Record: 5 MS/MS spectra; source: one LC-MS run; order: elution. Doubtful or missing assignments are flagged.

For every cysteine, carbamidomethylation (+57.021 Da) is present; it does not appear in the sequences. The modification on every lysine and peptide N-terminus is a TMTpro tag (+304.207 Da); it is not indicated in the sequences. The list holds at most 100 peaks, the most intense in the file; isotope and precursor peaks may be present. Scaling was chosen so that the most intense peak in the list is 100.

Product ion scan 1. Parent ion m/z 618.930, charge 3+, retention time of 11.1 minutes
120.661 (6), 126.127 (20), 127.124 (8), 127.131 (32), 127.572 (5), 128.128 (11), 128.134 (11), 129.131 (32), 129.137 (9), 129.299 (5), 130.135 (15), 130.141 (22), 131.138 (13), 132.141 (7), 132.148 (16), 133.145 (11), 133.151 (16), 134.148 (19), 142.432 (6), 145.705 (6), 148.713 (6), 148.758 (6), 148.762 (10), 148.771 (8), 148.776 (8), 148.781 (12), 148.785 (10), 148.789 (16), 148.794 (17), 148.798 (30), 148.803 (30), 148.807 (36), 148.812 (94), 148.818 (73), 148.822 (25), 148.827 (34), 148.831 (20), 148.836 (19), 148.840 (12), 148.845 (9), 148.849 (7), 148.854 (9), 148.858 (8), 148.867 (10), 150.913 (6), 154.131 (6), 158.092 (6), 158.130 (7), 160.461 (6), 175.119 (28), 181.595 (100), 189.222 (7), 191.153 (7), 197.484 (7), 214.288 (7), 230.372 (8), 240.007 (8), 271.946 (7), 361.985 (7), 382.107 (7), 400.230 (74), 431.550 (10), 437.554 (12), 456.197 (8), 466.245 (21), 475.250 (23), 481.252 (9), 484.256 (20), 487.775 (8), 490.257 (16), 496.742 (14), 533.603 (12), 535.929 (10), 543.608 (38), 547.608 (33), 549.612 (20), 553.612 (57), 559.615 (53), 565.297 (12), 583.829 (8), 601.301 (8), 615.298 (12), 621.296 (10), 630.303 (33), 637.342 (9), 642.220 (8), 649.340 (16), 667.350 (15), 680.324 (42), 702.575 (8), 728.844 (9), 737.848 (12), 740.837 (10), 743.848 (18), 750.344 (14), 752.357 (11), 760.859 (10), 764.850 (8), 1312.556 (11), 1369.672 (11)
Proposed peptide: MEDSS[Phospho]RPST[Phospho]PQR
Confidence: very low, 35%
Alternatives: MEDS[Phospho]SRPST[Phospho]PQR, very low, 25%; MEDSS[Phospho]RPS[Phospho]TPQR, very low, 20%; MEDS[Phospho]SRPS[Phospho]TPQR, very low, 10%
Source protein: Leiomodin-2 (Lmod2, Q3UHZ5)
Peak identities for the first candidate: 126.127 [reporter ion], 127.124 [reporter ion], 127.131 [reporter ion], 128.128 [reporter ion], 128.134 [reporter ion], 129.131 [reporter ion], 129.137 [reporter ion], 130.135 [reporter ion], 130.141 [reporter ion], 131.138 [reporter ion], 132.141 [reporter ion], 132.148 [reporter ion], 133.145 [reporter ion], 133.151 [reporter ion], 134.148 [reporter ion], 158.092 [y1-NH3], 175.119 [y1], 400.230 [y3], 496.742 [b6-H3PO4^2+], 565.297 [b2], 667.350 [y6-H3PO4], 680.324 [b3]

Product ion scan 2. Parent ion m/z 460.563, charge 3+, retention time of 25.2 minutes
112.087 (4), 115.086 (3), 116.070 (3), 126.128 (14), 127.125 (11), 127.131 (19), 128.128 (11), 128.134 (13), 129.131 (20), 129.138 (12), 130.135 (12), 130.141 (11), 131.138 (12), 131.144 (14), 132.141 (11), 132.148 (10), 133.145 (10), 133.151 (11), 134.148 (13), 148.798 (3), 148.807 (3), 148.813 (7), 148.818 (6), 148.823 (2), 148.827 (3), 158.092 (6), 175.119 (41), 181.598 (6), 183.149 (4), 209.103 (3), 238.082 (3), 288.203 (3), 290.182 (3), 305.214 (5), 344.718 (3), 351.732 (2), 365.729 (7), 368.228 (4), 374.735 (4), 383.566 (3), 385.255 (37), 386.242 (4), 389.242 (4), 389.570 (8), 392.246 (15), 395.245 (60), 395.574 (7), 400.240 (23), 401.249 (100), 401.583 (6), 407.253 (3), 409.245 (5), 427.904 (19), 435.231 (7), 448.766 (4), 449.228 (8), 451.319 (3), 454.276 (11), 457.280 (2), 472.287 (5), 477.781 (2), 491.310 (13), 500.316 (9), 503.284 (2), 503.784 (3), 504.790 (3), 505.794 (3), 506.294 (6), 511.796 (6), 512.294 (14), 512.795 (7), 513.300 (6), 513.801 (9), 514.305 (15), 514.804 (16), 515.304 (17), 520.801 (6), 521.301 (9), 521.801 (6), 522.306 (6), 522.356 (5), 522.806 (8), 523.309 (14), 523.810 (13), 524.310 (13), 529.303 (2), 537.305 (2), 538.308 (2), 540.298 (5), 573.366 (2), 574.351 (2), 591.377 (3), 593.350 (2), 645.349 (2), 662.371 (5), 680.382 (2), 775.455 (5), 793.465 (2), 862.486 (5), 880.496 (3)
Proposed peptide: SLS[Phospho]RS[Phospho]PIR
Confidence: fairly high, 95%
Modifications: phosphorylation on S3 and phosphorylation on S5
Calculated monoisotopic mass: 1378.6696 Da
Explained intensity: 40%
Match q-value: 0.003
Source protein: Titin (Ttn, A2ASS6)
Peak identities: 112.087 [immonium R-NH3], 126.128 [reporter ion], 127.125 [reporter ion], 127.131 [reporter ion], 128.128 [reporter ion], 128.134 [reporter ion], 129.131 [reporter ion], 129.138 [reporter ion], 130.135 [reporter ion], 130.141 [reporter ion], 131.138 [reporter ion], 131.144 [reporter ion], 132.141 [reporter ion], 132.148 [reporter ion], 133.145 [reporter ion], 133.151 [reporter ion], 134.148 [reporter ion], 158.092 [y1-NH3], 175.119 [y1], 288.203 [y2], 305.214 [intact tag], 365.729 [b4-H3PO4^2+], 368.228 [y3-NH3], 385.255 [y3], 392.246 [b1], 427.904 [p-H3PO4^3+], 449.228 [b5-H3PO4^2+], 454.276 [y4-H3PO4], 574.351 [b3-H3PO4]

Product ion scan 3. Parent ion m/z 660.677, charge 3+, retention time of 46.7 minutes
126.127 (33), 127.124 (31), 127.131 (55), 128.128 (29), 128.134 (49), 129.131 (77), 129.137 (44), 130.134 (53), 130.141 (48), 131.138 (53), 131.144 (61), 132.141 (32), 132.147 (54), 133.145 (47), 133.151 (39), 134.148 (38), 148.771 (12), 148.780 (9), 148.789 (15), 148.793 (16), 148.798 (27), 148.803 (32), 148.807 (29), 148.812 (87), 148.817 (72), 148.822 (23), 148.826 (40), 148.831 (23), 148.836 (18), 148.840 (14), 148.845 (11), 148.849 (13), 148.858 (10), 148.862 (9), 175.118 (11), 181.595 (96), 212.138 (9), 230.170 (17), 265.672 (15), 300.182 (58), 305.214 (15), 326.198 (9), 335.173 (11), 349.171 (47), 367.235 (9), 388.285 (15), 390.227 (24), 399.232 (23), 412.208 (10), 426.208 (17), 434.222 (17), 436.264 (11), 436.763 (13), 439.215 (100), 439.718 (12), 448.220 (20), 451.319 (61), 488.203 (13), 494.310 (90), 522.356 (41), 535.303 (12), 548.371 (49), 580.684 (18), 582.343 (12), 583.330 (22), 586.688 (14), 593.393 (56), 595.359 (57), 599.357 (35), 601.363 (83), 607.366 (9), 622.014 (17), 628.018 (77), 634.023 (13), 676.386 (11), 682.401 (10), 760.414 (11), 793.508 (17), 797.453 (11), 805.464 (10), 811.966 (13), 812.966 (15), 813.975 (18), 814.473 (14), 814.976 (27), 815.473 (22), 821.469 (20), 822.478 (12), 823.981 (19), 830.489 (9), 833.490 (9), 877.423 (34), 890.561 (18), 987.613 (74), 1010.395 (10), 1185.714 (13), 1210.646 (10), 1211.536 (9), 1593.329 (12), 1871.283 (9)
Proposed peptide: S[Phospho]RS[Phospho]PTPPSIAAK
Confidence: fairly high, 95%
Modifications: phosphorylation on S1 and phosphorylation on S3
Calculated monoisotopic mass: 1979.0139 Da
Explained intensity: 45%
Source protein: Titin (Ttn, A2ASS6)
Peak identities: 126.127 [reporter ion], 127.124 [reporter ion], 127.131 [reporter ion], 128.128 [reporter ion], 128.134 [reporter ion], 129.131 [reporter ion], 129.137 [reporter ion], 130.134 [reporter ion], 130.141 [reporter ion], 131.138 [reporter ion], 131.144 [reporter ion], 132.141 [reporter ion], 132.147 [reporter ion], 133.145 [reporter ion], 133.151 [reporter ion], 134.148 [reporter ion], 265.672 [b2-H3PO4^2+], 305.214 [intact tag], 349.171 [b3-H3PO4^2+], 448.220 [b5-H3PO4^2+], 451.319 [y1], 488.203 [b5-H2O^2+], 494.310 [y7^2+], 522.356 [y2], 593.393 [y3], 628.018 [p-H3PO4^3+], 793.508 [y5], 890.561 [y6], 987.613 [y7], 1185.714 [y9]

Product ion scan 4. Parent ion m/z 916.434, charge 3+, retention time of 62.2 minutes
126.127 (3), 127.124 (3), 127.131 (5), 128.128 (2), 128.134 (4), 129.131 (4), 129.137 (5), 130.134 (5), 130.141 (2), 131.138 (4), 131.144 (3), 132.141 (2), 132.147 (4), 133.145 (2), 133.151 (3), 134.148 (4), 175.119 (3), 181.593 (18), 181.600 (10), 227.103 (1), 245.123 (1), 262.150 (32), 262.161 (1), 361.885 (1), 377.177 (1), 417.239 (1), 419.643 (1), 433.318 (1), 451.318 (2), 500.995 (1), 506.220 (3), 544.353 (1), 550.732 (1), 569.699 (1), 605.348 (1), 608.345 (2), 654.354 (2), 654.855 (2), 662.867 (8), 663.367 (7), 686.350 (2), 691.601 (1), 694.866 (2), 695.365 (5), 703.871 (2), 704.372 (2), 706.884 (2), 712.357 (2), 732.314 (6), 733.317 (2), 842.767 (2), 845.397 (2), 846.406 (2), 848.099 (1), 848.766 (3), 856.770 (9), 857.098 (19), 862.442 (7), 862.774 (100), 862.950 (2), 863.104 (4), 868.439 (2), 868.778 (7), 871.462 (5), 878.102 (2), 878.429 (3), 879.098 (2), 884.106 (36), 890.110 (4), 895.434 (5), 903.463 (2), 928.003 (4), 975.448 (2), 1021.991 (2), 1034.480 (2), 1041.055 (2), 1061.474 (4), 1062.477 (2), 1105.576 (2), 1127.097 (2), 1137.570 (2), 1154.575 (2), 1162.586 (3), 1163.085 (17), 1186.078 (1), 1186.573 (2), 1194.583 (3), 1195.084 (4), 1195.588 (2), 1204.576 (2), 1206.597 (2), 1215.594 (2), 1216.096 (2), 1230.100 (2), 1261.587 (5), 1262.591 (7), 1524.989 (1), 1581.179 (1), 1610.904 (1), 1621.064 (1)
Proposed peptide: RM[Oxidation]S[Phospho]REPTLDSISELPEEDSR
Confidence: fairly high, 90%
Alternatives: RM[Oxidation]SREPT[Phospho]LDSISELPEEDSR, very low, 5%
Modifications: oxidation on M2 and phosphorylation on S3
Calculated monoisotopic mass: 2746.2805 Da
Explained intensity: 29%
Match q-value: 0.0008
Source protein: Obscurin (Obscn, A2AAJ9)
Peak identities for the first candidate: 126.127 [reporter ion], 127.124 [reporter ion], 127.131 [reporter ion], 128.128 [reporter ion], 128.134 [reporter ion], 129.131 [reporter ion], 129.137 [reporter ion], 130.134 [reporter ion], 130.141 [reporter ion], 131.138 [reporter ion], 131.144 [reporter ion], 132.141 [reporter ion], 132.147 [reporter ion], 133.145 [reporter ion], 133.151 [reporter ion], 134.148 [reporter ion], 175.119 [y1], 245.123 [y2-NH3], 262.150 [y2], 377.177 [y3], 417.239 [b4-H3PO4^2+], 433.318 [a1], 506.220 [y4], 544.353 [b2-CH4SO], 608.345 [b2], 694.866 [b9-H3PO4^2+], 732.314 [y6], 733.317 [y6 isotope], 845.397 [y7], 1061.474 [y9], 1062.477 [y9 isotope], 1194.583 [b18-H3PO4^2+], 1195.084 [b18-H3PO4^2+ isotope], 1195.588 [b18-H3PO4^2+ 2nd isotope], 1261.587 [y11], 1262.591 [y11 isotope]

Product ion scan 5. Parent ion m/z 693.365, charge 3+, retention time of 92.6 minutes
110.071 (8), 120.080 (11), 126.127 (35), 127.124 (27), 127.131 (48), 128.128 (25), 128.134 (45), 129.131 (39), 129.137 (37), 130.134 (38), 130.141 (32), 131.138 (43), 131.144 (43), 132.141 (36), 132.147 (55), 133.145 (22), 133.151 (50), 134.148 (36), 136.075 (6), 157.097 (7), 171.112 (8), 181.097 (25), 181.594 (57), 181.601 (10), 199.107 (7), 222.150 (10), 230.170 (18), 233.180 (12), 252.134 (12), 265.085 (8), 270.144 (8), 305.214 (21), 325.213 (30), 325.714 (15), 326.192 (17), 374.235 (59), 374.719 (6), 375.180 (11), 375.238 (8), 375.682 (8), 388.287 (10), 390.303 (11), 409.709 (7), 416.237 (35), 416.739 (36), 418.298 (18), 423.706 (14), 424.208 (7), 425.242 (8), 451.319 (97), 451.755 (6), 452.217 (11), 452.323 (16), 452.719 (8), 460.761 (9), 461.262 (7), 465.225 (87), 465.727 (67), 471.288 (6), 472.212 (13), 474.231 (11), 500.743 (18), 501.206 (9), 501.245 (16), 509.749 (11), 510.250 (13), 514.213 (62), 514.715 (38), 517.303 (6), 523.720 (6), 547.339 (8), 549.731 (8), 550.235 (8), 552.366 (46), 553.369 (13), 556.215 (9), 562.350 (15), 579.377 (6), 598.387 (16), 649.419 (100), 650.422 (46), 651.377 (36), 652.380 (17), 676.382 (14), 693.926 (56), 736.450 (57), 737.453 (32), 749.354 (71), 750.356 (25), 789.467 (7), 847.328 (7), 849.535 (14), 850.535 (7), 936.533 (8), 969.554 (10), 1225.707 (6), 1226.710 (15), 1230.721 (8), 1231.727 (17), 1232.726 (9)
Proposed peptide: S[Phospho]PPT[Phospho]PTALLSPTK
Confidence: high, 99%
Modifications: phosphorylation on S1 and phosphorylation on T4
Calculated monoisotopic mass: 2077.0759 Da
Explained intensity: 53%
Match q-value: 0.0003
Source protein: Palladin (Palld, Q9ET54)
Peak identities: 126.127 [reporter ion], 127.124 [reporter ion], 127.131 [reporter ion], 128.128 [reporter ion], 128.134 [reporter ion], 129.131 [reporter ion], 129.137 [reporter ion], 130.134 [reporter ion], 130.141 [reporter ion], 131.138 [reporter ion], 131.144 [reporter ion], 132.141 [reporter ion], 132.147 [reporter ion], 133.145 [reporter ion], 133.151 [reporter ion], 134.148 [reporter ion], 252.134 [internal-PTA-H2O], 270.144 [internal-PTA], 305.214 [intact tag], 325.213 [y3^2+], 325.714 [y3^2+ isotope], 451.319 [y1], 452.323 [y1 isotope], 471.288 [b2-H3PO4], 472.212 [b1], 552.366 [y2], 553.369 [y2 isotope], 649.419 [y3], 650.422 [y3 isotope], 736.450 [y4], 737.453 [y4 isotope], 749.354 [b4-H3PO4], 750.356 [b4-H3PO4 isotope], 847.328 [b4], 849.535 [y5], 850.535 [y5 isotope]

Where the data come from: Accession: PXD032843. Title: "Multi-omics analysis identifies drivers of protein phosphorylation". The sample was obtained from Mus musculus. Experimental condition: strain: Collaborative Cross strains (mixed in multiplex); material: heart; treatment: fasted 6 hours; extract: Fe-NTA phosphopeptide enrichment; multiplexed samples: male and female mice of 58 Collaborative Cross strains plus pooled reference. The sample was digested using trypsin. The data were collected using HCD fragmentation.